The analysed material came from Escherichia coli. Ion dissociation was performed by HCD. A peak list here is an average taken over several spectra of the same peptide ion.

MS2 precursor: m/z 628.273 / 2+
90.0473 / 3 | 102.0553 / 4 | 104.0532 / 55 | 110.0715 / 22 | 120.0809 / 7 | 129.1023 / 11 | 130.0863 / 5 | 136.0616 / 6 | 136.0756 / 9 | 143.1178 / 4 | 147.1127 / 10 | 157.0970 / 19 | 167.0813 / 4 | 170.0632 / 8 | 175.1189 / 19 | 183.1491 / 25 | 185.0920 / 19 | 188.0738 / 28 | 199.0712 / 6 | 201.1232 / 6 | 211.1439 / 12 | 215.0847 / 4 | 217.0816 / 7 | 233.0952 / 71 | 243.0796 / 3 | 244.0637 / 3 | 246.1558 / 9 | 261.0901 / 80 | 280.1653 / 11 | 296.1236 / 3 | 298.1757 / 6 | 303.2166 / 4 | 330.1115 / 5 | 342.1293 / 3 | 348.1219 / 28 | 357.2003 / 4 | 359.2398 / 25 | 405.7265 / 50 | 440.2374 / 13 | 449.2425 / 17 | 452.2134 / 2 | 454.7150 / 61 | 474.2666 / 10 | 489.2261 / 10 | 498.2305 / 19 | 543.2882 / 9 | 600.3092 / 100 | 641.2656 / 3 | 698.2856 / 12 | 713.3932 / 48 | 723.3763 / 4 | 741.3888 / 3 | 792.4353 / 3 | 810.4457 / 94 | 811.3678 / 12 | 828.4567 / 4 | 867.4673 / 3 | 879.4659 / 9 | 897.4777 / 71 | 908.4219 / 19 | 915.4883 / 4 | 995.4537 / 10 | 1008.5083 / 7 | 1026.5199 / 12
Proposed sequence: MESPLGS[+79.9663]DLAR, firm, 99%
Modified residues: phosphorylation on S7
Elemental formula: C48H83N14O21PS
Monoisotopic mass: 1254.5316 Da
Explained intensity: 84%
Bond coverage: 9 of 10
Protein: Transcriptional regulator SlyA (slyA, P0A8W2)
Position in protein: 1-11
Species: Escherichia coli
Order taken from the database: M1-E2
Fragment annotation: 600.3092 is y6-H3PO4; 810.4457 is y8-H3PO4; 261.0901 is b2; 897.4777 is y9-H3PO4; 233.0952 is a2; 454.7150 is y8²⁺; 104.0532 is immonium M; 405.7265 is y8-H3PO4²⁺; 713.3932 is y7-H3PO4; 348.1219 is b3; 183.1491 is int PL-CO; 359.2398 is y3; 175.1189 is y1; 185.0920 is int SP; 498.2305 is y9²⁺; 157.0970 is int SP-CO; 908.4219 is y8; 449.2425 is y9-H3PO4²⁺; 811.3678 is y7; 698.2856 is y6; 211.1439 is int PL; 1026.5199 is y10-H3PO4; 280.1653 is int SPL-H2O; 474.2666 is y4; 489.2261 is y9-H2O²⁺; 995.4537 is y9; 246.1558 is y2; 543.2882 is y5-H3PO4; 217.0816 is int ES; 298.1757 is int SPL; 199.0712 is int ES-H2O; 330.1115 is b3-H2O; 167.0813 is int SP-H2O; 102.0553 is immonium E; 357.2003 is y7-H3PO4²⁺; 641.2656 is y5; 243.0796 is b2-H2O